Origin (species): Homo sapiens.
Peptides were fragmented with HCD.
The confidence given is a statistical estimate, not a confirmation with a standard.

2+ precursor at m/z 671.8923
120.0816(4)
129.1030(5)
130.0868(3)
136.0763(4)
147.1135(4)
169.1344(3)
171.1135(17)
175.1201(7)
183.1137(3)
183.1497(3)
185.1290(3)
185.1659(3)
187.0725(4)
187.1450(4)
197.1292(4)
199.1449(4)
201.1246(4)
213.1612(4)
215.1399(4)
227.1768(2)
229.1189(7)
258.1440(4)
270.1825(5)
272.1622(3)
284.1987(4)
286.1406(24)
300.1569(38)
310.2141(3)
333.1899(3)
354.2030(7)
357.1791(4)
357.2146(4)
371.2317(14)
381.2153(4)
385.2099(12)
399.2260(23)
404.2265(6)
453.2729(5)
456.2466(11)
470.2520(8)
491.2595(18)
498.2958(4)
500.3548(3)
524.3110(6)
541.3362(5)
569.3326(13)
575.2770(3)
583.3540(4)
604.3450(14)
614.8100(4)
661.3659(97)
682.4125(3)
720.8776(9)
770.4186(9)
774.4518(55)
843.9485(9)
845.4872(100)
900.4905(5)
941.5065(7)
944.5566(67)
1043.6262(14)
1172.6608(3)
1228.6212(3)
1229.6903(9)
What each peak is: {"y1+": 175.12, "y3+": 333.19, "y4+": 404.23, "y5+": 491.26, "y6+": 604.35, "y7+": 661.37, "y8+": 774.45, "y9+": 845.49, "y10+": 944.56, "y11+": 1043.63, "y12+": 1172.66, "y13+": 1229.69, "b2+": 171.11, "b3+": 300.16, "b4+": 399.23, "b5+": 498.30, "b6+": 569.33, "b7+": 682.41, "b4-H2O+": 381.22, "a3+": 272.16, "a4+": 371.23, "a6+": 541.34, "internal-LS-H2O": 183.11, "internal-AL": 185.13, "internal-GE": 187.07, "internal-VV": 199.14, "internal-LS": 201.12, "internal-EV": 229.12, "internal-GLS": 258.14, "internal-VVA": 270.18, "internal-VAL": 284.20, "internal-GEV": 286.14, "internal-GEVV": 385.21}
Candidates:
  IGEVVALGLSASAR: 0.99
PTMs: none
Monoisotopic mass: 1341.7616 Da
Precursor error: +6.3 ppm
Protein: Prostaglandin reductase 3 (PTGR3, Q8N4Q0)
Position in protein: 101-114
Order not shown by the fragments: S12-A13